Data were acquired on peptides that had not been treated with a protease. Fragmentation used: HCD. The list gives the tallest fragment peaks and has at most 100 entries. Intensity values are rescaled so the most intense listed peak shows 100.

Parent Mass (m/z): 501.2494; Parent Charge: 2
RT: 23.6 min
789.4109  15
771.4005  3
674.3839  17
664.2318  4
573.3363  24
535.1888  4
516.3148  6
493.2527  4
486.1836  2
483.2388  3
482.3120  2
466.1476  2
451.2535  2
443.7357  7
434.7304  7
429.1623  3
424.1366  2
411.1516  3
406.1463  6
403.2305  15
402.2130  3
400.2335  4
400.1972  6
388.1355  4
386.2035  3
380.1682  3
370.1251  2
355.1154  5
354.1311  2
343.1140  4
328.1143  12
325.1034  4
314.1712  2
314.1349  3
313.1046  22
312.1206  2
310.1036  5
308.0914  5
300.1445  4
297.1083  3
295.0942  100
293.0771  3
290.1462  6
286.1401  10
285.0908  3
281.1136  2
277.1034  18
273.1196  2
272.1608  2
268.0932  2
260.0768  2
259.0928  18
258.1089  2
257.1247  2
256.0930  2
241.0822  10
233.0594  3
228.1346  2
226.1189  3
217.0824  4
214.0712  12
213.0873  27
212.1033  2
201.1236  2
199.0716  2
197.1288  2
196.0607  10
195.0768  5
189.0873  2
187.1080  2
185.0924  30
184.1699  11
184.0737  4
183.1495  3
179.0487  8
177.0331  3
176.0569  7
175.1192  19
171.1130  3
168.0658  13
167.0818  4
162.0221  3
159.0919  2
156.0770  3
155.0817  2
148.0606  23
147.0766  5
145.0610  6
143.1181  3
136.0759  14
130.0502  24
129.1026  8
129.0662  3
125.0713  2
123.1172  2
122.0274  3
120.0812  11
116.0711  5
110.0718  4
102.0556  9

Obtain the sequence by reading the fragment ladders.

The neutral mass of the precursor (m/z 501.2494, 2+) is 1000.484 Da.

The y ladder begins at 19.018 (water plus a proton) and is read from the C-terminus:
y1 175.1192: +156.1014 = R
y2 290.1462: +115.0270 = D
y3 403.2305: +113.0843 = L/I
y4 516.3148: +113.0843 = L/I
y5 573.3363: +57.0215 = G
y6 674.3839: +101.0476 = T
y7 789.4109: +115.0270 = D
Delta mass, final y ion to intact peptide (MH+): 212.08 = tentatively D + P, order unknown

b ions read from the N-terminal end; the starting point is a proton (1.007):
b2 213.0873: +212.0800 = tentatively D + P, order unknown
b3 328.1143: +115.0270 = D
b4 429.1623: +101.0480 = T
b5 486.1836: +57.0213 = G

From these steps alone: <212.0800>DTGLLDR. Any L could be I.

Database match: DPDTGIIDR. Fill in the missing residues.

Gap 212.0800 -> DP (212.080)
Its calculated mass is 1000.483 Da, and the precursor gives 1000.484.

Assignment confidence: very strong
Peak identities:
175.1192 → y1
185.0924 → a2
195.0768 → b2-H2O
213.0873 → b2
272.1608 → int TGI
273.1196 → y2-NH3
290.1462 → y2
310.1036 → b3-H2O
314.1349 → int PDT
328.1143 → b3
386.2035 → y3-NH3
403.2305 → y3
411.1516 → b4-H2O
429.1623 → b4
434.7304 → y8-H2O++
443.7357 → y8++
486.1836 → b5
516.3148 → y4
573.3363 → y5
674.3839 → y6
771.4005 → y7-H2O
789.4109 → y7